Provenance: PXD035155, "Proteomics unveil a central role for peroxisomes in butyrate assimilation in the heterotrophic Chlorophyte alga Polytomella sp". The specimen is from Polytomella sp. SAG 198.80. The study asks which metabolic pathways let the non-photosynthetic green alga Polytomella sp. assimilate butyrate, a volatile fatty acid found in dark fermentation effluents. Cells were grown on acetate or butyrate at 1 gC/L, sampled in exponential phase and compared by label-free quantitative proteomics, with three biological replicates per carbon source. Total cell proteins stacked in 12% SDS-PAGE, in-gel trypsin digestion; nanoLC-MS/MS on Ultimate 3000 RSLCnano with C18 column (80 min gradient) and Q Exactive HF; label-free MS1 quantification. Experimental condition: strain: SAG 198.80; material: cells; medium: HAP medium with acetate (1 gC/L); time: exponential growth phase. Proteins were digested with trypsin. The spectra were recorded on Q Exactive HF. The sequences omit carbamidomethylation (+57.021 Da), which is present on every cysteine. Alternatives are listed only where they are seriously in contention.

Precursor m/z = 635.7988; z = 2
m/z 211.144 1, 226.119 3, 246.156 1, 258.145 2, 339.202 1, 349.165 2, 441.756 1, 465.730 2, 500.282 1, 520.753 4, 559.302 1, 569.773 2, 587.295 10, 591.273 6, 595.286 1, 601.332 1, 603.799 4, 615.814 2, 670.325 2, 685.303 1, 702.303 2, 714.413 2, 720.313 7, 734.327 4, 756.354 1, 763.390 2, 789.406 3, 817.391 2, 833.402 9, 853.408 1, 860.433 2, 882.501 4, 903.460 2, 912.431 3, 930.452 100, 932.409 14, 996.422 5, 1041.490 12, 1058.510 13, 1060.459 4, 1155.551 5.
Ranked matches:
  RAPFDM[Oxidation]FDQK	fairly confident
Chemical formula: C56H83N15O17S
Monoisotopic mass: 1269.5812 Da
Error: +1.4 ppm
Share of listed intensity explained: 11%
Cleavages seen: 3 of 9
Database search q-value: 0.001
Protein match: Histidine kinase/HSP90-like ATPase domain-containing protein (PPAR00522_LOCUS4329, A0A7S0YC02)
Location: 315-324
Stretches of unproven order: R1-D5, F7-D8, Q9-K10
Matched peaks:
587.295,b5
996.422,b8
603.799,parent-CH4SO 2+
734.327,b6
258.145,y2-NH3
559.302,a5